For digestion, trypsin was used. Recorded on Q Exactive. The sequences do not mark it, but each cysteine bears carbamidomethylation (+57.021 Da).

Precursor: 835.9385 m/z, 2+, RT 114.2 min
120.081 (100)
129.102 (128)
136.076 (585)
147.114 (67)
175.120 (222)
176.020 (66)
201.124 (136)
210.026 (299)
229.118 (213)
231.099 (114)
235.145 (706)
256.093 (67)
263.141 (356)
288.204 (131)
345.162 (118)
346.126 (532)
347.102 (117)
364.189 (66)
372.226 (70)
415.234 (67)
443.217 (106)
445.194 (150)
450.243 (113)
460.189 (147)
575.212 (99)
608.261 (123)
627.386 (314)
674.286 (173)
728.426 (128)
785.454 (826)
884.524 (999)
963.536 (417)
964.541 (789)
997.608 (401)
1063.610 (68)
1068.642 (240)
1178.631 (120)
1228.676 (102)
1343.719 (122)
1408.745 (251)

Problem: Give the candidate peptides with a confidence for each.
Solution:
1. LDVDCAIVGTPLEIR | 0.90

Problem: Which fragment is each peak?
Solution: y1+ (175.120), a2+ (201.124), b2+ (229.118), y2+ (288.204), internal-CAI (345.162), internal-DCA (347.102), b4+ (443.217), internal-DCAI (460.189), y5+ (627.386), b6+ (674.286), y6+ (728.426), y7+ (785.454), y8+ (884.524), y9+ (997.608), y10+ (1068.642), y11+ (1228.676), y12+ (1343.719)
Probably mixed in: YVTEDVPFGLVMTAK [z=2] - y1+ (147.114), b2+ (263.141), b3+ (364.189), y4+ (450.243), b5+ (608.261), y9+ (963.536)